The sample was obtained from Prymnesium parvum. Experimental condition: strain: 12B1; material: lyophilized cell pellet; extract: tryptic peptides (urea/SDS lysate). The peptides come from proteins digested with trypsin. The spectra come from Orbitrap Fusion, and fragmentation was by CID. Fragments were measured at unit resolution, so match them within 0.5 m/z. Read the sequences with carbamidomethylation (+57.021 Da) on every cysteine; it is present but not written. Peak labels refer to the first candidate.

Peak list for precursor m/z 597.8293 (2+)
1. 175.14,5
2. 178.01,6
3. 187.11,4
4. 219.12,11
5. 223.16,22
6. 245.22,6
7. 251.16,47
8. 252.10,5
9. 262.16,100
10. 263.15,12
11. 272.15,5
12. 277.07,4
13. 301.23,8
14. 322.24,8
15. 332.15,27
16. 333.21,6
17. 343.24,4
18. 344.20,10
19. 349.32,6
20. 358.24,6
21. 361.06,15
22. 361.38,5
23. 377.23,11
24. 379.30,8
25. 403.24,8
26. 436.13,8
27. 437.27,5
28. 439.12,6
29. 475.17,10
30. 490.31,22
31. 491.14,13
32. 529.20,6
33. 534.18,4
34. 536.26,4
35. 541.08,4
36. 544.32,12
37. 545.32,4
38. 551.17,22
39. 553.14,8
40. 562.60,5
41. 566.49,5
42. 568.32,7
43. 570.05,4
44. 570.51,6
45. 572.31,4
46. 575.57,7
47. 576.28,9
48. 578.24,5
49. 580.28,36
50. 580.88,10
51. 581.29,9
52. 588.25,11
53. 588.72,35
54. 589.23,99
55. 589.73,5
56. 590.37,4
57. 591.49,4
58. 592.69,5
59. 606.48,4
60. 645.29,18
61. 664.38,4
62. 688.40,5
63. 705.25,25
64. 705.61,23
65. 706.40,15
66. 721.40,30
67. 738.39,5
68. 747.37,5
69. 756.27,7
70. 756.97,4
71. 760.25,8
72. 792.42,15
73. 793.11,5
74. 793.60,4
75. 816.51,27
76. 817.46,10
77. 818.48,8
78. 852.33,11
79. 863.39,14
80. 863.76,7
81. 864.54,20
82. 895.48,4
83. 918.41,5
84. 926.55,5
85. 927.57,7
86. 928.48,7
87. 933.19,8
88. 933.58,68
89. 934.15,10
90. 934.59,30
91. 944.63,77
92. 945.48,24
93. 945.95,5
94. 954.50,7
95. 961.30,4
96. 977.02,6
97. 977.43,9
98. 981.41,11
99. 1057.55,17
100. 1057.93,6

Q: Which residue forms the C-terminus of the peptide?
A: Arginine (R)

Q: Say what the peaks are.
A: 175.14: y1, 223.16: a2, 245.22: y2-NH3, 251.16: b2, 262.16: y2, 361.06: b3-H2O, 377.23: y3, 379.30: b3, 475.17: b4-H2O, 490.31: y4, 572.31: y5-NH3, 588.25: b5-H2O, 588.72: parent-H2O^2+, 606.48: b5, 688.40: b6-NH3, 705.25: b6, 816.51: y7, 817.46: y7 isotope, 926.55: y8-H2O, 927.57: y8-NH3, 933.58: b8, 944.63: y8, 945.48: y8 isotope, 1057.55: y9

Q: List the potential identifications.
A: HLQNLVLDSR - 99%